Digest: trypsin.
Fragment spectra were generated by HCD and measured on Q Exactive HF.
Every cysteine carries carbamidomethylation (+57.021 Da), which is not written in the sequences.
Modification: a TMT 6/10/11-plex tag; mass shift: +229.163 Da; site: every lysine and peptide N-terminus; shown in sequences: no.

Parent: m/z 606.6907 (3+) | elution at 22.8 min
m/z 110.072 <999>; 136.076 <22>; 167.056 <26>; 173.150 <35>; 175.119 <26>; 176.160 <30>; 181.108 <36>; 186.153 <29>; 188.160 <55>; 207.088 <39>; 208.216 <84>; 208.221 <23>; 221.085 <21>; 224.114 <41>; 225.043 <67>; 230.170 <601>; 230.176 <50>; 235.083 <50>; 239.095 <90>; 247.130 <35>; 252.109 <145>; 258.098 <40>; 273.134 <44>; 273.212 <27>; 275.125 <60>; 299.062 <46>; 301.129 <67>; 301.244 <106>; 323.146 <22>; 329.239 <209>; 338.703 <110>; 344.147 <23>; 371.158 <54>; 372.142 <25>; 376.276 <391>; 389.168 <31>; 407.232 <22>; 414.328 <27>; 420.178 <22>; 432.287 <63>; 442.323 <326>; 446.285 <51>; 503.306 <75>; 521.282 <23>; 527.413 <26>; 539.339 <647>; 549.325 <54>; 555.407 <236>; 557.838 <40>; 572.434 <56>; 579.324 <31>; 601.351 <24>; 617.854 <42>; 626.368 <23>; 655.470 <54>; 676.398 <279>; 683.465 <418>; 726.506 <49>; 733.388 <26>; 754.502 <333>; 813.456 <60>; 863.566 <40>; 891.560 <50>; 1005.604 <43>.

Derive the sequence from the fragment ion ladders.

In neutral form, the 3+ precursor at m/z 606.6907 has a mass of 1817.050 Da.

Take water plus a proton (19.018) as the start and read the y series from the C-terminus:
y1 376.276: +357.258 = K(+229.16)
y2 539.339: +163.063 = Y
y3 676.398: +137.059 = H
y4 813.456: +137.058 = H
From the last y ion to the whole peptide (MH+): 1004.60 = an unresolved gap

b ions in order from the N-terminus, measured from a proton (1.007):
b1 329.239: +328.232 = V with the terminal +229.16
b2 442.323: +113.084 = L/I
b3 555.407: +113.084 = L/I
b4 683.465: +128.058 = Q
b5 754.502: +71.037 = A
b6 891.560: +137.058 = H
b7 1005.604: +114.044 = N

The assignment is VLLQAHNHHYK, and calculation gives its mass as 1817.047 Da. The ladders do not distinguish L from I.

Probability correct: 99%
Interpreted peaks:
mz,ion
376.276,y1
539.339,y2
676.398,y3
338.703,y3^2+
813.456,y4
407.232,y4^2+
329.239,b1
442.323,b2
555.407,b3
683.465,b4
754.502,b5
891.560,b6
446.285,b6^2+
1005.604,b7
503.306,b7^2+
301.244,a1
414.328,a2
527.413,a3
655.470,a4
726.506,a5
863.566,a6
224.114,internal HN-28
247.130,internal HH-28
252.109,internal HN
273.134,internal HY-28
275.125,internal HH
301.129,internal HY
323.146,internal AHN
389.168,internal HNH
110.072,immonium H
136.076,immonium Y
230.170,intact tag